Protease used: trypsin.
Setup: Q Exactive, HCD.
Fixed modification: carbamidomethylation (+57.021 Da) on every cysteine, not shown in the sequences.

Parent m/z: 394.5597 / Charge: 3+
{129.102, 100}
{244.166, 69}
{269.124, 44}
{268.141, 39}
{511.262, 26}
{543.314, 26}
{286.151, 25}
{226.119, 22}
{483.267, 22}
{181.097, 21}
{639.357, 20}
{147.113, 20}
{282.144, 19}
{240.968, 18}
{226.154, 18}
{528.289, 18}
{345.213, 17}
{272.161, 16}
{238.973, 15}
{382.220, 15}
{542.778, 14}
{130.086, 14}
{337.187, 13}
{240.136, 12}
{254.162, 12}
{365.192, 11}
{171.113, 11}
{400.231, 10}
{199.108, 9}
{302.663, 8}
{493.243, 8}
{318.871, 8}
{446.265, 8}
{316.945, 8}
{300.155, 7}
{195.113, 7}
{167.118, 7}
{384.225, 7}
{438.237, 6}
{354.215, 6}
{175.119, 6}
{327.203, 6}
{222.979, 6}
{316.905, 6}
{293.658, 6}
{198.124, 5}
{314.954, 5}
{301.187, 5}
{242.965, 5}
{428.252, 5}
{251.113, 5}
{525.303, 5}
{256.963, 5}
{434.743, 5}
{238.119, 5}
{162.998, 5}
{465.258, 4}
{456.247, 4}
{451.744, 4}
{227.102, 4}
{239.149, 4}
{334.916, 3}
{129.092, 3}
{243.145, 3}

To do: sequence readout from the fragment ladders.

A neutral mass of 1180.657 Da follows from the precursor at m/z 394.5597 with charge 3+.

y series read C-terminus first; origin at water plus a proton (19.018):
y1 147.113: +128.095 = K
y2 244.166: +97.053 = P
y3 345.213: +101.047 = T
y4 446.265: +101.052 = T
y5 543.314: +97.049 = P
Step from the last y ion to MH+: 638.35 = residues not identified by this step

The b series goes from the N-terminus, and its starting value is a proton (1.007):
b2 286.151: +285.144 = maybe E + R, or V + W; order not shown
b4 511.262: +225.111 = maybe P + Q; order not shown
b5 639.357: +128.095 = K

Combined: [285.144][225.111]KPTTPK. These steps give only the mass of each gap.

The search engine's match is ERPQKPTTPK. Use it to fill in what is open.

285.144 Da is ER, whose residues add up to 285.144.
225.111 Da is PQ, whose residues add up to 225.111.
The whole peptide comes to 1180.656 Da, against 1180.657 measured.

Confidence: 99%
What each peak is:
147.113	y(1)
244.166	y(2)
345.213	y(3)
446.265	y(4)
543.314	y(5)
272.161	y(5) 2+
286.151	b(2)
511.262	b(4)
639.357	b(5)
129.102	y(1)-H2O
130.086	y(1)-NH3
226.154	y(2)-H2O
327.203	y(3)-H2O
428.252	y(4)-H2O
525.303	y(5)-H2O
268.141	b(2)-H2O
269.124	b(2)-NH3
365.192	b(3)-H2O
483.267	a(4)
171.113	internal PT-CO
181.097	internal PT-H2O
198.124	internal PQ-CO
199.108	internal PT
226.119	internal PQ
254.162	internal RP
282.144	internal PTT-H2O
300.155	internal PTT
354.215	internal PQK
382.220	internal RPQ